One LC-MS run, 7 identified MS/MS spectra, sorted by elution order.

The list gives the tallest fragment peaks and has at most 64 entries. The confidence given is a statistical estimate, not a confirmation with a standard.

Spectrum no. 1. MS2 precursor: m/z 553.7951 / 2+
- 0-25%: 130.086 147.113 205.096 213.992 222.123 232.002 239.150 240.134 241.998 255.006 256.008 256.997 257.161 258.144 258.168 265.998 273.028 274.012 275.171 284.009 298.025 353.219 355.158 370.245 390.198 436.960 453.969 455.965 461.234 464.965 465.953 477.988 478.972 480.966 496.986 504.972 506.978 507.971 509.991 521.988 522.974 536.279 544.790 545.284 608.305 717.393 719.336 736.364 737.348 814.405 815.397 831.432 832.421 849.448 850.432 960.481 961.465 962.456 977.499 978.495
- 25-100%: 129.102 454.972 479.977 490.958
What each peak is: [(129.102, "y1-H2O"), (130.086, "y1-NH3"), (147.113, "y1"), (239.150, "b2-H2O"), (240.134, "b2-NH3"), (257.161, "b2"), (258.144, "y2-NH3"), (275.171, "y2"), (353.219, "b3-NH3"), (370.245, "b3"), (390.198, "y3"), (461.234, "y4"), (544.790, "prec-H2O^2+"), (545.284, "prec-NH3^2+"), (608.305, "y5"), (717.393, "b6"), (719.336, "y6-H2O"), (737.348, "y6"), (814.405, "b7-H2O"), (815.397, "b7-NH3"), (832.421, "b7"), (850.432, "y7"), (960.481, "b8"), (961.465, "y8-NH3"), (978.495, "y8")]
Call: KQIQ(deam)FADQK
ID confidence: 99%
Also possible: none
Formula: C49H79N13O16
Explained intensity: 41%
Bond coverage: 8 of 8
Precursor neutral mass: 1105.576 Da

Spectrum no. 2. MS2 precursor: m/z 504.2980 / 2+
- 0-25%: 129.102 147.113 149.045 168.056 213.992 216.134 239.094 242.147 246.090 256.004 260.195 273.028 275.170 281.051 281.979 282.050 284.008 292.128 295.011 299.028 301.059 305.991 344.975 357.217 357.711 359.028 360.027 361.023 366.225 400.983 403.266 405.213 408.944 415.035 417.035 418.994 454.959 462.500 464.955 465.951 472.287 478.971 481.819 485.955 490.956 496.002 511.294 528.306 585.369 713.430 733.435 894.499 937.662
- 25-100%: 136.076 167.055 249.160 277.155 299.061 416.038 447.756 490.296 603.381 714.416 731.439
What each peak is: [(129.102, "y1-H2O"), (136.076, "imm. Y"), (147.113, "y1"), (216.134, "internal-SK"), (242.147, "internal-QL"), (249.160, "a2"), (275.170, "y3"), (277.155, "b2"), (292.128, "internal-YQ"), (357.217, "y7-H2O^2+"), (357.711, "y7-NH3^2+"), (366.225, "y7^2+"), (403.266, "y4"), (405.213, "b3"), (447.756, "y8^2+"), (472.287, "y5-H2O"), (490.296, "y5"), (585.369, "y6-H2O"), (603.381, "y6"), (713.430, "y7-H2O"), (714.416, "y7-NH3"), (731.439, "y7"), (894.499, "y8")]
Call: LYQLSKAGK
ID confidence: 99%
Also possible: none
Formula: C46H78N12O13
Explained intensity: 58%
Bond coverage: 7 of 8
Precursor neutral mass: 1006.581 Da

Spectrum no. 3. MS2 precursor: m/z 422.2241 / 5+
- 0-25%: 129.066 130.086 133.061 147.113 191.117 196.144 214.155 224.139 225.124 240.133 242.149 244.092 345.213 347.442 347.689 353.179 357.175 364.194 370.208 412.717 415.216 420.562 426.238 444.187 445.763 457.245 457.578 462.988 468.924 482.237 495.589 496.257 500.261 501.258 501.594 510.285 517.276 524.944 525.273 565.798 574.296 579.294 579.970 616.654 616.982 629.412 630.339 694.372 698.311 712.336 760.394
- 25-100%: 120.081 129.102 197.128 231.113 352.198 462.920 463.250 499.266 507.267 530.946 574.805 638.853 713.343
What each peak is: [(120.081, "imm. F"), (129.102, "y1-H2O"), (130.086, "y1-NH3"), (147.113, "y1"), (214.155, "a2"), (224.139, "b2-H2O"), (225.124, "b2-NH3"), (242.149, "b2"), (244.092, "internal-DQ"), (345.213, "y3"), (352.198, "b3-H2O"), (353.179, "b3-NH3"), (370.208, "b3"), (426.238, "y10^3+"), (445.763, "y7^2+"), (468.924, "y11^3+"), (499.266, "b4-H2O"), (507.267, "y12^3+"), (510.285, "y8^2+"), (517.276, "b4"), (530.946, "y13^3+"), (565.798, "y9-H2O^2+"), (574.805, "y9^2+"), (579.970, "y14^3+"), (629.412, "y5"), (630.339, "y10-NH3^2+"), (638.853, "y10^2+"), (694.372, "y11-NH3^2+"), (760.394, "y12^2+")]
Call: QIQFADQKQ(deam)EFNKRPTK
ID confidence: 98%
Also possible: none
Formula: C93H147N27O29
Explained intensity: 52%
Bond coverage: 12 of 16
Precursor neutral mass: 2106.084 Da

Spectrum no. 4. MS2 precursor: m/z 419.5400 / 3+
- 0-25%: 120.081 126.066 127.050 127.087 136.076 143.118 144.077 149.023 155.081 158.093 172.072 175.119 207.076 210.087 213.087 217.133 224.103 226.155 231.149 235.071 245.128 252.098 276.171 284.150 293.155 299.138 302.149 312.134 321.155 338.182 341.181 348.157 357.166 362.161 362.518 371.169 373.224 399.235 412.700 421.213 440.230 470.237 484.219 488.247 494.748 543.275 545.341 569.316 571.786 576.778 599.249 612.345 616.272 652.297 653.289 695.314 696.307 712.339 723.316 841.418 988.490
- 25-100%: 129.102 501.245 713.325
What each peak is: [(120.081, "imm. F"), (127.087, "internal-GP-CO"), (136.076, "imm. Y"), (144.077, "a2"), (155.081, "internal-GP"), (158.093, "y1-NH3"), (172.072, "b2"), (175.119, "y1"), (213.087, "internal-PN(deam)"), (217.133, "internal-PF-CO"), (226.155, "internal-KP"), (245.128, "internal-PF"), (252.098, "b3-NH3"), (276.171, "internal-FK"), (302.149, "internal-GPF"), (321.155, "y2-NH3"), (338.182, "y2"), (341.181, "internal-KPN(deam)"), (357.166, "y5^2+"), (362.518, "y8^3+"), (373.224, "internal-PFK"), (412.700, "y6-NH3^2+"), (421.213, "y6^2+"), (484.219, "y3-NH3"), (488.247, "internal-FKPN(deam)"), (494.748, "y7^2+"), (501.245, "y3"), (543.275, "y8^2+"), (571.786, "y9^2+"), (599.249, "y4-NH3"), (616.272, "y4"), (713.325, "y5"), (841.418, "y6"), (988.490, "y7")]
Call: NGPFKPN(deam)YYR
ID confidence: 99%
Also possible: none
Formula: C59H81N15O16
Explained intensity: 67%
Bond coverage: 9 of 9
Precursor neutral mass: 1255.598 Da

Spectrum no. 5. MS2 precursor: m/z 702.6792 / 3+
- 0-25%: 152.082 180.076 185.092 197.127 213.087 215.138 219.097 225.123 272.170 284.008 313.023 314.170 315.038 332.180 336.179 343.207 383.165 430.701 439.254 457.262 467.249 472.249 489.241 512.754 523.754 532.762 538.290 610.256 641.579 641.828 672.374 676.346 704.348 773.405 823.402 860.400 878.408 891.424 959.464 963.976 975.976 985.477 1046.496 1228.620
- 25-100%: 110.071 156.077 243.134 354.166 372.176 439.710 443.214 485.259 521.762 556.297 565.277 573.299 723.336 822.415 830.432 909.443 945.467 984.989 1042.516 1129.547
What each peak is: [(110.071, "imm. H"), (152.082, "a1"), (180.076, "b1"), (185.092, "internal-SP"), (213.087, "internal-PD"), (272.170, "y2"), (314.170, "internal-EAL"), (336.179, "b2"), (343.207, "y3"), (383.165, "b7^2+"), (430.701, "b8-H2O^2+"), (439.710, "b8^2+"), (472.249, "y4"), (489.241, "b9^2+"), (512.754, "y10-H2O^2+"), (521.762, "y10^2+"), (523.754, "b10-H2O^2+"), (532.762, "b10^2+"), (565.277, "y11^2+"), (573.299, "y5"), (672.374, "y6"), (773.405, "y7"), (830.432, "y8"), (860.400, "b8-H2O"), (878.408, "b8"), (945.467, "y9"), (959.464, "b9-H2O"), (963.976, "y19^2+"), (1042.516, "y10"), (1046.496, "b10-H2O"), (1129.547, "y11"), (1228.620, "y12")]
Call: (ac)-HRDGGEALVSPDGTVTEAPR
ID confidence: 99%
Also possible: none
Formula: C87H140N28O33
Explained intensity: 52%
Bond coverage: 14 of 19
Precursor neutral mass: 2105.016 Da

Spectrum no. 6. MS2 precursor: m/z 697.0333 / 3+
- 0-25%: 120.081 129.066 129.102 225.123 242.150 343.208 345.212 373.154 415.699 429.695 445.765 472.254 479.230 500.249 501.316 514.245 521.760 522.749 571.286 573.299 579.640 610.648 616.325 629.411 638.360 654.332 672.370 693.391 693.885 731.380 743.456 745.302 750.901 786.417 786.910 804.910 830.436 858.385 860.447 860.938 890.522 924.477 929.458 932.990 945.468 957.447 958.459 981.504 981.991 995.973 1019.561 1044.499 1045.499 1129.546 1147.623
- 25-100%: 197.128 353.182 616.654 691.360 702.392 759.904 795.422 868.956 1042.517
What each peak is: [(120.081, "imm. F"), (129.102, "y1-H2O"), (197.128, "a2"), (225.123, "b2"), (242.150, "internal-IQ"), (345.212, "y3"), (353.182, "b3"), (445.765, "y7^2+"), (472.254, "a4"), (500.249, "b4"), (501.316, "y4"), (571.286, "b5"), (579.640, "y14^3+"), (629.411, "y5"), (638.360, "y10^2+"), (691.360, "prec-NH3^3+"), (693.391, "y11-H2O^2+"), (693.885, "y11-NH3^2+"), (702.392, "y11^2+"), (743.456, "y6"), (750.901, "y12-H2O^2+"), (759.904, "y12^2+"), (786.417, "y13-H2O^2+"), (786.910, "y13-NH3^2+"), (795.422, "y13^2+"), (860.447, "y14-NH3^2+"), (868.956, "y14^2+"), (890.522, "y7"), (924.477, "y15-NH3^2+"), (932.990, "y15^2+"), (1019.561, "y8"), (1147.623, "y9")]
Call: (pyro)-QIQFADQKQEFNKRPTK
ID confidence: 99%
Also possible: none
Formula: C93H145N27O28
Explained intensity: 62%
Bond coverage: 13 of 16
Precursor neutral mass: 2088.078 Da

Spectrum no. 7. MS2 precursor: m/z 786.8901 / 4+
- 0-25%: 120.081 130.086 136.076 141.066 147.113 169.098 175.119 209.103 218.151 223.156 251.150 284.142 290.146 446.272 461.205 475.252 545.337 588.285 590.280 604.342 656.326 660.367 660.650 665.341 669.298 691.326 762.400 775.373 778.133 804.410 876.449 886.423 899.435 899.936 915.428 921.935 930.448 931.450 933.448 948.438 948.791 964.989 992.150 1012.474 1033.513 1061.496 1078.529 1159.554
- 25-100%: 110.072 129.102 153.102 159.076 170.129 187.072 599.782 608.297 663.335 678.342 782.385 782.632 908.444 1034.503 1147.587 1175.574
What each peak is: [(110.072, "imm. H"), (120.081, "imm. F"), (129.102, "y1-H2O"), (130.086, "y1-NH3"), (136.076, "imm. Y"), (141.066, "internal-AS-H2O"), (147.113, "y1"), (159.076, "internal-AS"), (187.072, "internal-DA"), (209.103, "internal-AH"), (218.151, "y2"), (223.156, "internal-LH-CO"), (251.150, "internal-LH"), (284.142, "b2-H2O"), (461.205, "internal-PTFD"), (475.252, "y4"), (590.280, "y5"), (599.782, "b10-H2O^2+"), (656.326, "b11-H2O^2+"), (669.298, "internal-PTFDAH"), (678.342, "y12^2+"), (691.326, "y6"), (782.385, "prec-H2O^4+"), (782.632, "prec-NH3^4+"), (804.410, "y7"), (886.423, "b15-H2O^2+"), (899.435, "y16-H2O^2+"), (899.936, "y16-NH3^2+"), (908.444, "y16^2+"), (921.935, "b16-H2O^2+"), (933.448, "y8"), (964.989, "y17^2+"), (992.150, "y26^3+"), (1033.513, "y18^2+"), (1034.503, "y9"), (1061.496, "b9-H2O"), (1147.587, "y10")]
Call: (ac)-KMDEYVASLHLPTFDAHLTELTDEQAK
ID confidence: 90%
Also possible: none
Formula: C139H214N34O47S
Explained intensity: 68%
Bond coverage: 14 of 26
Precursor neutral mass: 3143.531 Da

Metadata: This sample is of Homo sapiens origin. The enzyme used for digestion was trypsin. The method of fragmentation was HCD.